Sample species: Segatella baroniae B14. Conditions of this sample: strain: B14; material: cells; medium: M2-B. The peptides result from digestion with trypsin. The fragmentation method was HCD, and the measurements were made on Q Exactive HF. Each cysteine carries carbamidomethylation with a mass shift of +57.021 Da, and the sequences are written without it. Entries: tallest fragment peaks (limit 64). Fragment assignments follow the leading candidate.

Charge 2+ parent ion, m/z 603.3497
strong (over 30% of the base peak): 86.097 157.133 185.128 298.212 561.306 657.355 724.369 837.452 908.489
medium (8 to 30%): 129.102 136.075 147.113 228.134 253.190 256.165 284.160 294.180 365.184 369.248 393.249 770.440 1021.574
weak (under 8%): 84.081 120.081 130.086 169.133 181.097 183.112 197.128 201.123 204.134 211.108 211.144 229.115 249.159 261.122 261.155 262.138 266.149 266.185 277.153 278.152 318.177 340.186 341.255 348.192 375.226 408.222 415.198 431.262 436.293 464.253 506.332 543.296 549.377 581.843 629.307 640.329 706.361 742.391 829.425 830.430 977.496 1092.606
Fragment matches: y1 +K = 147.113; y2 +M = 278.152; y3 +S = 365.184; y4 +V = 464.253; y5 +P = 561.306; y6 +Y = 724.369; y7 +L = 837.452; y8 +A = 908.489; y9 +L = 1021.574; y10 +A = 1092.606; b2 +LA = 185.128; b3 +L = 298.212; b4 +A = 369.248; y1-H2O = 129.102; y1-NH3 = 130.086; y5-H2O = 543.296; y6-H2O = 706.361; a2 = 157.133; a4 = 341.255; int(PV-CO) = 169.133; int(PV) = 197.128; int(LY-CO) = 249.159; int(ALA) = 256.165; int(YP) = 261.122; int(PVS-H2O) = 266.149; int(LY) = 277.153; int(PVS) = 284.160; int(ALY) = 348.192; int(PVSM) = 415.198; K-NH3 immonium = 84.081; L/I immonium = 86.097; Y immonium = 136.075
Proposed peptides:
1. LALALYPVSMK 99%
Precursor mass error: -3.4 ppm | Backbone bonds with an ion: 10 of 10 | From protein: Uncharacterized protein (PBR_1993, D8DWG0) | Species: Segatella baroniae | Measured neutral mass: 1204.685 Da | Stretches of unproven order: none